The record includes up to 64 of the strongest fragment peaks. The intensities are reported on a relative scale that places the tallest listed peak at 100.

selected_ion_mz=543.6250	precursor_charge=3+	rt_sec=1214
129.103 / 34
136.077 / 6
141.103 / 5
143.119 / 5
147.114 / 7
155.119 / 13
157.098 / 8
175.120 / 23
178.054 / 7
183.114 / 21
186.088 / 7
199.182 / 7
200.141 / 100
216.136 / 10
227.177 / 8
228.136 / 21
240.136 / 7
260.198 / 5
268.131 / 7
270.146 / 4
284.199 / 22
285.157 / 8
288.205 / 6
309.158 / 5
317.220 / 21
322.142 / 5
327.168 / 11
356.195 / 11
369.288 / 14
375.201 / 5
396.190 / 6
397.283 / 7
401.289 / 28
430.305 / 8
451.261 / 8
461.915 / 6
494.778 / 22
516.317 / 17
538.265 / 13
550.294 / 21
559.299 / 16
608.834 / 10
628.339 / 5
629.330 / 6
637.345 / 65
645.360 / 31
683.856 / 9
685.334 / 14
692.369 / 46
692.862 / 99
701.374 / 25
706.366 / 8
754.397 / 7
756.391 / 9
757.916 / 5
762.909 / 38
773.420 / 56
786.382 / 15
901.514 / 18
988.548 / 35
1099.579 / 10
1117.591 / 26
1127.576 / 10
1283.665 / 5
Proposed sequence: NLQGVESKQEDLIR - near certain
PTMs: none
Formula: C68H117N21O25
Mass error: +0.1 ppm
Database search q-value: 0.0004
Order not fixed by the main ion series: none
Peak identities:
- y1, 175.120
- y2, 288.205
- y3, 401.289
- y4, 516.317
- y5, 645.360
- y6, 773.420
- y7, 901.514
- y7++, 451.261
- y8, 988.548
- y8++, 494.778
- y9, 1117.591
- y9++, 559.299
- y10++, 608.834
- y11++, 637.345
- y12++, 701.374
- y13++, 757.916
- b2, 228.136
- b3, 356.195
- y5-NH3, 628.339
- y6-NH3, 756.391
- y9-H2O, 1099.579
- y9-H2O++, 550.294
- y12-H2O++, 692.369
- y12-NH3++, 692.862
- b4-NH3, 396.190
- a2, 200.141
- int GV-CO, 129.103
- int GV, 157.098
- int QG, 186.088
- int LI-CO, 199.182
- int SK, 216.136
- int LI, 227.177
- int QGV, 285.157

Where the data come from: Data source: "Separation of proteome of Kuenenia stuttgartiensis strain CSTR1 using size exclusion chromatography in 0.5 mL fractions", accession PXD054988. Taxon: Candidatus Kuenenia stuttgartensis. Experimental condition: run type: fraction series; strain: CSTR1; material: cell extract; extract: size exclusion fraction F4 (0.5 mL); fraction: F4. Protease: trypsin. Acquired on Orbitrap Fusion with HCD.